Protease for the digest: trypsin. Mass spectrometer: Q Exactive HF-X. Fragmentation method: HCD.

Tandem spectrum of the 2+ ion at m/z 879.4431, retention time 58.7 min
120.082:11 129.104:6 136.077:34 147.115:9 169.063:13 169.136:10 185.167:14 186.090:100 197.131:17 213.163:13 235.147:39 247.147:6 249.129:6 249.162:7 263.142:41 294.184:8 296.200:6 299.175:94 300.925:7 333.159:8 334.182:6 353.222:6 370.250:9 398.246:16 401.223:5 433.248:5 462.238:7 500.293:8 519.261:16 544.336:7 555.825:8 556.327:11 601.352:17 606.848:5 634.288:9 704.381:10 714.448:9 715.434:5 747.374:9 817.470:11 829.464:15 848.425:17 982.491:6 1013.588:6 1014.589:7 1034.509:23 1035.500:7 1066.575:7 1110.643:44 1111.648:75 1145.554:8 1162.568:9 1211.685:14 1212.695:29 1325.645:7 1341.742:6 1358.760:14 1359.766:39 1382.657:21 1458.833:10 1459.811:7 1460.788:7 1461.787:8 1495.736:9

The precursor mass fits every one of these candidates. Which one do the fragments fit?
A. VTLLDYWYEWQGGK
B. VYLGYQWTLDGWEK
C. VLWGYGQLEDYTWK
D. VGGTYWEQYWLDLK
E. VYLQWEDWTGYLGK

Choice B, VYLGYQWTLDGWEK. A count of matched b and y ions gives 1 for A, 12 for B, 2 for C, 1 for D and 4 for E.

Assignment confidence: 99%
Ion assignments: y(1) 147.115, y(3) 462.238, y(4) 519.261, y(5) 634.288, y(6) 747.374, y(7) 848.425, y(8) 1034.509, y(9) 1162.568, y(10) 1325.645, y(11) 1382.657, y(12) 1495.736, b(2) 263.142, b(4) 433.248, y(1)-18 129.104, y(9)-17 1145.554, a(2) 235.147, internal YLG 334.182, internal WTL 401.223, Y immonium 136.077